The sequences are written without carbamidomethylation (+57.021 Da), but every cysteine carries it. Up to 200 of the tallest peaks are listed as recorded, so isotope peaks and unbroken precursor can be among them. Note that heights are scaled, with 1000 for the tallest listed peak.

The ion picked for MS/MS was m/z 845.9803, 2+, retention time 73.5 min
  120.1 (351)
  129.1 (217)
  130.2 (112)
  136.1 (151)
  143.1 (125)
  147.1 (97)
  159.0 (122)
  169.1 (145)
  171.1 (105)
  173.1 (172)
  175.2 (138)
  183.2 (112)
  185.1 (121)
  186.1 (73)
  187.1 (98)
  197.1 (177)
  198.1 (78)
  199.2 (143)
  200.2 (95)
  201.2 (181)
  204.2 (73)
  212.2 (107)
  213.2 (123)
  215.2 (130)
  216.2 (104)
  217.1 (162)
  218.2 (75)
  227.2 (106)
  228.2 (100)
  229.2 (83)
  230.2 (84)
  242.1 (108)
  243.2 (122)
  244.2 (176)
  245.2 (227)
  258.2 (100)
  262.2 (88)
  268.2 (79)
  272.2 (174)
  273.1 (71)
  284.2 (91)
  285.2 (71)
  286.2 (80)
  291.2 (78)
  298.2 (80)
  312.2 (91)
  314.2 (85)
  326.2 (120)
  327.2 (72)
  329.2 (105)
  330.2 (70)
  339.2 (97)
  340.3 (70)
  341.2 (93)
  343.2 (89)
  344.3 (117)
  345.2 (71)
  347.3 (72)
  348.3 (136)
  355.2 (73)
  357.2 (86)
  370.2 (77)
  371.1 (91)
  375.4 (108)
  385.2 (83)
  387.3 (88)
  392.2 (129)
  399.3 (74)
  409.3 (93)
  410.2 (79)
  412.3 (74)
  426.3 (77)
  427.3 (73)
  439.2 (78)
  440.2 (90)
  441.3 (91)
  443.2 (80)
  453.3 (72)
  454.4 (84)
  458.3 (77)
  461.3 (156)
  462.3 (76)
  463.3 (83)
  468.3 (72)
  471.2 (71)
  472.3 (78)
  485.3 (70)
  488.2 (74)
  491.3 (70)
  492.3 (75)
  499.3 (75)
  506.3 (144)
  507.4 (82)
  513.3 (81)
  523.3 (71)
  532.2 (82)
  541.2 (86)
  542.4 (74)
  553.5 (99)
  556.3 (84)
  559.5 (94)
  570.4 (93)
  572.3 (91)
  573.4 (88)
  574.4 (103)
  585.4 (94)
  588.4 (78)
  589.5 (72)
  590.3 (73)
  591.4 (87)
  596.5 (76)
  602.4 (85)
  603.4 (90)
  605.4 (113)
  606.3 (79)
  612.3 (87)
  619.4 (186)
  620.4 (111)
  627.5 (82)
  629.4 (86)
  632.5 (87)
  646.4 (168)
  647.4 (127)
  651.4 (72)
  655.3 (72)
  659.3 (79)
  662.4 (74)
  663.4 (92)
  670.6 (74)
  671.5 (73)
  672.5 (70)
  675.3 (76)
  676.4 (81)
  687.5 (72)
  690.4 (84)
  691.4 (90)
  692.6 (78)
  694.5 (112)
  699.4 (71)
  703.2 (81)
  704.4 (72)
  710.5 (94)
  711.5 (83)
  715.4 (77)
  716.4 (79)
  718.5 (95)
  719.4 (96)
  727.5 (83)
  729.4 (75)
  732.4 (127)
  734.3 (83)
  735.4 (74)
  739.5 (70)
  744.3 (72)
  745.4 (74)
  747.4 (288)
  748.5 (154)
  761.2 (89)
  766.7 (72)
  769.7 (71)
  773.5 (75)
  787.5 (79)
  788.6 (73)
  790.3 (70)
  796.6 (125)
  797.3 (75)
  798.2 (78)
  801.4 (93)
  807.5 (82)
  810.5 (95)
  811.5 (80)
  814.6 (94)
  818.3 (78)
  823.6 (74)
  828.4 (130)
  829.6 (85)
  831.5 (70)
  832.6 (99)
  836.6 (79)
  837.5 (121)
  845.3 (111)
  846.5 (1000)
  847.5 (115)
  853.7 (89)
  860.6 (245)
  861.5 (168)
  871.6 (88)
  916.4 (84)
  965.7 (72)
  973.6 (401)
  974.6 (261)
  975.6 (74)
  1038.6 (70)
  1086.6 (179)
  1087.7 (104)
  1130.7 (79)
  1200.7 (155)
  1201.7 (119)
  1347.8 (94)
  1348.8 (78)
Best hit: VPFFNILLTGQIGSGK
Match confidence: near certain, 99%
PTMs: none; Monoisotopic mass: 1689.9454 Da; Error: +0.4 ppm; Explained intensity: 24%; Cleavages seen: 14 of 15; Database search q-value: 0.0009; Protein match: Interferon-induced protein 44-like (A0A913Y6C7); Location: 39-54; Taxon: Exaiptasia diaphana; Observed mass: 1689.946 Da; Residues the ladder does not order: G10-Q11
Fragment matches: 120.1 immonium F, 129.1 y1-H2O, 147.1 y1, 169.1 a2, 187.1 y2-NH3, 197.1 b2, 204.2 y2, 291.2 y3, 326.2 b3-H2O, 344.3 b3, 348.3 y4, 443.2 y5-H2O, 461.3 y5, 463.3 a4, 491.3 b4, 572.3 y6-NH3, 588.4 b5-NH3, 605.4 b5, 629.4 y7-NH3, 646.4 y7, 690.4 a6, 718.5 b6, 747.4 y8, 748.5 y8 M+1, 796.6 y15++, 831.5 b7, 860.6 y9, 861.5 y9 M+1, 973.6 y10, 974.6 y10 M+1, 1086.6 y11, 1087.7 y11 M+1, 1200.7 y12, 1201.7 y12 M+1, 1347.8 y13, 1348.8 y13 M+1

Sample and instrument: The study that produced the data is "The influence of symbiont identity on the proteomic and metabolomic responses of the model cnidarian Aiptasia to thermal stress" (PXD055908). In terms of species, the sample is from Exaiptasia diaphana. Sample details: material: host tissue fraction (symbionts removed). Proteolytic enzyme: trypsin. Fragmentation by HCD; spectra measured on Orbitrap Fusion Lumos. Fragments were measured at unit resolution, so match them within 0.5 m/z.